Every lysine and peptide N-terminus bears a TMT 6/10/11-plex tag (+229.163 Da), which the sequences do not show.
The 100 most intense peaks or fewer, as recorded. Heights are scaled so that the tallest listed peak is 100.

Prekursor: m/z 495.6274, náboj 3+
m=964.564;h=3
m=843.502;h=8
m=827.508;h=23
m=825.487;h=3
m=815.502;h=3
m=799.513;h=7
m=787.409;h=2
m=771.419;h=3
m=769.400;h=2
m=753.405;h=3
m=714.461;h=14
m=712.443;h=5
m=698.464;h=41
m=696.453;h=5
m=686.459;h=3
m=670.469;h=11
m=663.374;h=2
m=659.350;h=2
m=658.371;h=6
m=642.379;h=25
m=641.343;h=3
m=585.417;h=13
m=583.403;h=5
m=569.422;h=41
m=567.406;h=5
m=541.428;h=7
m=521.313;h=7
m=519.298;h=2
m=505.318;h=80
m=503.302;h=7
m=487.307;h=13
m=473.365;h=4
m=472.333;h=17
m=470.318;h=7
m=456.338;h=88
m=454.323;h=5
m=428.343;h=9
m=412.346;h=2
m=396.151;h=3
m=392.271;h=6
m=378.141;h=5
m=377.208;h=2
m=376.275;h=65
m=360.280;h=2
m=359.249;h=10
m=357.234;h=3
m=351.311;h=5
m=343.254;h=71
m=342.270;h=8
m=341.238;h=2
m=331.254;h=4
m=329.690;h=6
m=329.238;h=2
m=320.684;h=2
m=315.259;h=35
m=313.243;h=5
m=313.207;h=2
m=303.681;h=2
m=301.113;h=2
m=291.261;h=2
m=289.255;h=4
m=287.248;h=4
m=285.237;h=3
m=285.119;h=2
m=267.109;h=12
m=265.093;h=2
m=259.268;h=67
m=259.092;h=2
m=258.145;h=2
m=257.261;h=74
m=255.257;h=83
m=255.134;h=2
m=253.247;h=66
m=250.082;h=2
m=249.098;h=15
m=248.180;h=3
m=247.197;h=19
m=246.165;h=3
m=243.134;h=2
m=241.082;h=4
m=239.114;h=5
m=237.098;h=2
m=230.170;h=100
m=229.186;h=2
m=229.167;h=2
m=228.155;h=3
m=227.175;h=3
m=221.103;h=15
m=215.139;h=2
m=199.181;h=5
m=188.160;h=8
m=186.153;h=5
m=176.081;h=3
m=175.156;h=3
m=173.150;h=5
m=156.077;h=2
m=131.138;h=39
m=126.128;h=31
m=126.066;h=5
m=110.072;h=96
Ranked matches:
* ILLEEH(+15.99)EK, moderate, 75%
Labelled peaks: 110.07 -> imm H, 126.13 -> reporter, 131.14 -> reporter, 199.18 -> internal-LL-CO, 215.14 -> internal-LE-CO, 227.18 -> internal-LL, 230.17 -> tag ion, 241.08 -> internal-EE-H2O, 243.13 -> internal-LE, 259.09 -> internal-EE, 315.26 -> a1, 320.68 -> y3-H2O(2+), 329.69 -> y3(2+), 343.25 -> b1, 359.25 -> y1-NH3, 376.28 -> y1, 428.34 -> a2, 456.34 -> b2, 487.31 -> y2-H2O, 505.32 -> y2, 541.43 -> a3, 569.42 -> b3, 641.34 -> y3-NH3, 658.37 -> y3, 670.47 -> a4, 698.46 -> b4, 769.40 -> y4-H2O, 787.41 -> y4, 799.51 -> a5, 827.51 -> b5

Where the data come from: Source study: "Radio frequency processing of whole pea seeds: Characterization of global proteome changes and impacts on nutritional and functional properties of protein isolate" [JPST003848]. Organism of origin: Lathyrus oleraceus subsp. oleraceus. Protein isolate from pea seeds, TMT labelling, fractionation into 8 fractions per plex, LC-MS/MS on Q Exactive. Recorded for this sample: material: seed protein isolate. Proteolysis: trypsin. The mass spectrometer used for acquisition was Q Exactive.